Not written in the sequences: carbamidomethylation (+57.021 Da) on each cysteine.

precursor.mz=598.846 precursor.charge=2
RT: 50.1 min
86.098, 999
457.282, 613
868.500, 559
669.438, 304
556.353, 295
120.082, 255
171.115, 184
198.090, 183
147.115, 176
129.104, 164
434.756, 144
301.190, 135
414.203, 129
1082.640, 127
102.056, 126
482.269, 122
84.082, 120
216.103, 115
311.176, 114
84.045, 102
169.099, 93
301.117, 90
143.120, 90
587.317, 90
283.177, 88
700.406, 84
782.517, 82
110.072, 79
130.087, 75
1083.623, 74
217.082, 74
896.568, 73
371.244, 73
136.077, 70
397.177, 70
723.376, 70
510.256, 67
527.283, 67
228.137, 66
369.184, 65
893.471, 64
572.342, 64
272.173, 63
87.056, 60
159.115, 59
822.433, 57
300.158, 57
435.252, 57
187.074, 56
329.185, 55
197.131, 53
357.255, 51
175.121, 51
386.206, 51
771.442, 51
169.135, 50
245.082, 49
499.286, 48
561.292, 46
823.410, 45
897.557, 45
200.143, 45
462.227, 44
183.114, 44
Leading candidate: GTGLPAITDVPR
P(correct): 99%
Modifications: none
Formula: C52H89N15O17
Calculated mass: 1195.6561 Da
Share of listed intensity explained: 35%
Bonds covered: 8 of 11
Source protein: Runt-related transcription factor 2 (RUNX2, Q13950)
Protein's organism: Homo sapiens
Precursor neutral mass: 1195.677 Da
Stretches of unproven order: G1-G3, T8-D9
Peak annotations: {"y1": 175.121, "y2": 272.173, "y3": 371.244, "y5": 587.317, "y6": 700.406, "y7": 771.442, "y8": 868.500, "y8 2+": 434.756, "b3": 216.103, "b4": 329.185, "b3-H2O": 198.090, "b4-H2O": 311.176, "a4": 301.190, "imm L/I": 86.098}

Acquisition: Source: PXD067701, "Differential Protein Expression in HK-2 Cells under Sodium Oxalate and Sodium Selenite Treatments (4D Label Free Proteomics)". Source organism: Homo sapiens. The proteins underwent trypsin digestion. Setup: Q Exactive, HCD.